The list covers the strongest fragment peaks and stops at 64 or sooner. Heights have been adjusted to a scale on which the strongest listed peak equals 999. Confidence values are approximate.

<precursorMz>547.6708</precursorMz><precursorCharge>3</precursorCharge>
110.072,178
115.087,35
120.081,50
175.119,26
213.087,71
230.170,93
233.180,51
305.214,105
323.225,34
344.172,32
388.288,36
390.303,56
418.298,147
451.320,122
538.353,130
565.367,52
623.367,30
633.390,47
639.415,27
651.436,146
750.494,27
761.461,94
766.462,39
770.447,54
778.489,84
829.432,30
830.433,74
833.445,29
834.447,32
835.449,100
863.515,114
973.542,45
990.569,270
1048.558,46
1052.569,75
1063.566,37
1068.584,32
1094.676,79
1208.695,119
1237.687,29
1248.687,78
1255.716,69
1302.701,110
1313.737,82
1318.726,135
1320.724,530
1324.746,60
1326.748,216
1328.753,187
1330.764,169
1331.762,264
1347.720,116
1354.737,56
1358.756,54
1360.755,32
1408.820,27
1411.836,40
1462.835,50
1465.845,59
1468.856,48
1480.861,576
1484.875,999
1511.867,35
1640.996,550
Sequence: (+304.21)-IFGRPDLSK(+304.21)
Match probability: 99%
Calculated monoisotopic mass: 1639.9907 Da; Error: -0.1 ppm; Backbone bonds with an ion: 7 of 8; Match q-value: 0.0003; Protein match: Inactive hydroxysteroid dehydrogenase-like protein 1 (HSDL1, A0A9F5N155); Location: 56-64; Species: Python bivittatus; Observed mass: 1639.991 Da
Labelled peaks:
120.081 F immonium
305.214 intact tag
390.303 a1+
418.298 b1+
451.320 y1+
538.353 y2+
565.367 b2+
651.436 y3+
750.494 a4+
761.461 b4-NH3+
766.462 y4+
778.489 b4+
863.515 y5+
973.542 b6-NH3+
990.569 b6+
1640.996 parent+

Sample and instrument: Sample organism: Python bivittatus. The sample: material: heart ventricle tissue; mixed: pooled feeding timepoints (TMT multiplex). The peptides come from proteins digested with trypsin. These spectra were measured on Q Exactive HF-X. Fragments with a clear isotope pattern were recalculated as singly charged ions.